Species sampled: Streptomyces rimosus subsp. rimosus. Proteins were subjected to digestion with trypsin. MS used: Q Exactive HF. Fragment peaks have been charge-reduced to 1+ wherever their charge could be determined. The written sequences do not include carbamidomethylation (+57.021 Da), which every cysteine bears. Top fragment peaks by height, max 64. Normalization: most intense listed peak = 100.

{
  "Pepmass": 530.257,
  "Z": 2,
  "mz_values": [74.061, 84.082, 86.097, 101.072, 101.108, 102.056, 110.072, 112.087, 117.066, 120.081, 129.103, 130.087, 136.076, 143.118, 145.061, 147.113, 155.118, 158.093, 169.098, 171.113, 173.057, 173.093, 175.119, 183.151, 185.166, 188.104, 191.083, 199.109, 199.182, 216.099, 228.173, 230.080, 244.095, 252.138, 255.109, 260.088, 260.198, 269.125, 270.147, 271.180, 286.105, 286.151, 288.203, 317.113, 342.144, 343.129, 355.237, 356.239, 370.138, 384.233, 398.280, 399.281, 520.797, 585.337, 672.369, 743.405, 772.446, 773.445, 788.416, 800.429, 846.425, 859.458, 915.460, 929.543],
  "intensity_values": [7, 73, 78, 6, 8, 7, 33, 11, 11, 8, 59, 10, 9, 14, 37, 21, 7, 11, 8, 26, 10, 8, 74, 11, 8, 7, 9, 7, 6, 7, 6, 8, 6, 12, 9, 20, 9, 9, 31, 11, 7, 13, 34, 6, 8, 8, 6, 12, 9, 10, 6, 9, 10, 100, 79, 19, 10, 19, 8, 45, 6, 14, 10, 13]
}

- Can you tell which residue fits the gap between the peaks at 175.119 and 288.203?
  gap=113.084; residue=leucine or isoleucine (L/I); residue mass=113.084

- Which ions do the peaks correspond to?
  m/z 86.097: immonium L/I
m/z 102.056: immonium E
m/z 112.087: immonium R-NH3
m/z 117.066: a2
m/z 145.061: b2
m/z 158.093: y1-NH3
m/z 169.098: internal PA
m/z 173.057: internal GD
m/z 175.119: y1
m/z 216.099: internal GAS
m/z 230.080: internal GDG
m/z 244.095: internal DGA
m/z 260.088: b3
m/z 271.180: y2-NH3
m/z 288.203: y2
m/z 317.113: b4
m/z 370.138: b5-H2O
m/z 585.337: y5
m/z 672.369: y6
m/z 743.405: y7
m/z 800.429: y8
m/z 915.460: y9

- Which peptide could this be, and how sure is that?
  SGDGASPAELR - confident

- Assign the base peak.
  mz=585.337; ion=y5; description=the last 5 residues (PAELR), charge 1+